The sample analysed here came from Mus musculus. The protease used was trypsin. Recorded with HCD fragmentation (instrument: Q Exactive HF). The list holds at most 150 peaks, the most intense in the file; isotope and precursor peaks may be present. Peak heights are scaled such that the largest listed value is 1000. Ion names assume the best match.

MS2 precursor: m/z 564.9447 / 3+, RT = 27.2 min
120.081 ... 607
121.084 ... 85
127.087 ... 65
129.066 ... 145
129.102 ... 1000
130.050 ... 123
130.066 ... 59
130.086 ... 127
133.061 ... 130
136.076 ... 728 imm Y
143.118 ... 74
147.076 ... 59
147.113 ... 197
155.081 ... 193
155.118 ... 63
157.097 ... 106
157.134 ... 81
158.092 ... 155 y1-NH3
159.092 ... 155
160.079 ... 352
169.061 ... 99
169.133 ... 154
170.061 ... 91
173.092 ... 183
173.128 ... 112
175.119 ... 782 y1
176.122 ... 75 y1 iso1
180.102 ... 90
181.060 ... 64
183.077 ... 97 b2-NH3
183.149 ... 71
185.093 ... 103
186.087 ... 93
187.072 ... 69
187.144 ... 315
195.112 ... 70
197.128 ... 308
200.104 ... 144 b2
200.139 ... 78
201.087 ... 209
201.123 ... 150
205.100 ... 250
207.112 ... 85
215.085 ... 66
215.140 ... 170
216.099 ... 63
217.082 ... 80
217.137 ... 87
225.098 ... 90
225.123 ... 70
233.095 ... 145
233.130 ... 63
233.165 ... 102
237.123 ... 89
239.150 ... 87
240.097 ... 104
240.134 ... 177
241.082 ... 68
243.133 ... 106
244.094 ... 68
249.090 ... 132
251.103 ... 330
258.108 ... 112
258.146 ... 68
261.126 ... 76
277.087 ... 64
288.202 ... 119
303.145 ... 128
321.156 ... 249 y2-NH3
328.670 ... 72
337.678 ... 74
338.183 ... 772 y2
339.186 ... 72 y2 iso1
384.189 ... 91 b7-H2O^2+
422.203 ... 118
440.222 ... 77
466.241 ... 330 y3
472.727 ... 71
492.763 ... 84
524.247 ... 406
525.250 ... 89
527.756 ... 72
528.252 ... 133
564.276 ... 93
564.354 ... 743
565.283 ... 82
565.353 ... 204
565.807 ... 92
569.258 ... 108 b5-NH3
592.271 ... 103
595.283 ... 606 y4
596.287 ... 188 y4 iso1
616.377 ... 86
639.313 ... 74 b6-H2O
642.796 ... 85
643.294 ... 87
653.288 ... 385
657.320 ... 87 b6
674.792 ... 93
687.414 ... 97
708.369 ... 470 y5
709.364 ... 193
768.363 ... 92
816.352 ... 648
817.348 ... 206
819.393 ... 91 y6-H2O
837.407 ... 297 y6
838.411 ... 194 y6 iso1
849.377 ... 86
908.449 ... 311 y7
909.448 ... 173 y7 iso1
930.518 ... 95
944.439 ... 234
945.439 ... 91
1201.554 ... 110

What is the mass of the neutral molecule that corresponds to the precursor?
1691.812 Da, where the mass equals 3 times (m/z − 1.00728).

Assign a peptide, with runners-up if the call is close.
QAKEEAQAEIEQYR
Reliability: 99%

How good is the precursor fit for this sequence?
The calculated m/z comes out at 564.9444, for an error of +0.5 ppm.

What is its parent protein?
V-type proton ATPase subunit G 1 (Atp6v1g1, Q9CR51), residues 35 to 48.

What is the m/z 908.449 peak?
The m/z 908.449 peak is y7, meaning the last 7 residues (AEIEQYR), charge 1+.

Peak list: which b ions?
b2 and b6.